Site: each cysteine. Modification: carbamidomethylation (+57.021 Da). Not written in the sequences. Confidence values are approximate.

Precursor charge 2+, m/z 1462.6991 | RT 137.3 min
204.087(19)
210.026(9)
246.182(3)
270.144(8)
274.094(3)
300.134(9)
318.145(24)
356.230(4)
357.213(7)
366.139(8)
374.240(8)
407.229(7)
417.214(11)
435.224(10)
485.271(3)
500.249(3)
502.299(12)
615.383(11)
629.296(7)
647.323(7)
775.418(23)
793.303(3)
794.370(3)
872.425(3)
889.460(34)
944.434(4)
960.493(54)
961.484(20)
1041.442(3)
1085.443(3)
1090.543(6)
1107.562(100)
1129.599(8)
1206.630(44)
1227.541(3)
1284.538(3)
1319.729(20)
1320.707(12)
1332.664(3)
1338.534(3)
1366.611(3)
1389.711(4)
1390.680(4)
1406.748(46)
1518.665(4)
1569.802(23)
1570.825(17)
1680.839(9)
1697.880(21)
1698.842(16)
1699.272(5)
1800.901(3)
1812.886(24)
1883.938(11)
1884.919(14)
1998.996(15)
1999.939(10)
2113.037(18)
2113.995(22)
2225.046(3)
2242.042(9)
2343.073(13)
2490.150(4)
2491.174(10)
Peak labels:
y2 246.182
y3 374.240
y4 502.299
y5 615.383
y6 775.418
y7 889.460
y8 960.493
y9 1107.562
y10 1206.630
y11 1319.729
y12 1406.748
y13 1569.802
y14 1697.880
y15 1812.886
y16 1883.938
y17 1998.996
y18 2113.037
y19 2242.042
y20 2343.073
y21 2490.150
b4 435.224
b9 1041.442
b11 1227.541
b13 1518.665
y3-H2O 356.230
y3-NH3 357.213
y4-NH3 485.271
y7-NH3 872.425
y9-NH3 1090.543
y12-NH3 1389.711
y14-NH3 1680.839
y19-NH3 2225.046
b3-H2O 318.145
b4-H2O 417.214
b7-H2O 794.370
b12-NH3 1338.534
a4 407.229
Rank 1: FSTVFTENDADQYSLVFANCLQQVK
Match confidence: high
PTMs: only the fixed ones
Monoisotopic mass: 2923.3698 Da
Matched intensity: 72%
Bond coverage: 20 of 24
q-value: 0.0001
Measured neutral mass: 2923.384 Da

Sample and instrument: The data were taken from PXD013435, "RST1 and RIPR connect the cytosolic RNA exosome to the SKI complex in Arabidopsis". The origin of the sample is Arabidopsis thaliana. Sample conditions: strain: Col-0; material: flower buds. Protein cleavage by trypsin. Acquired on Q Exactive.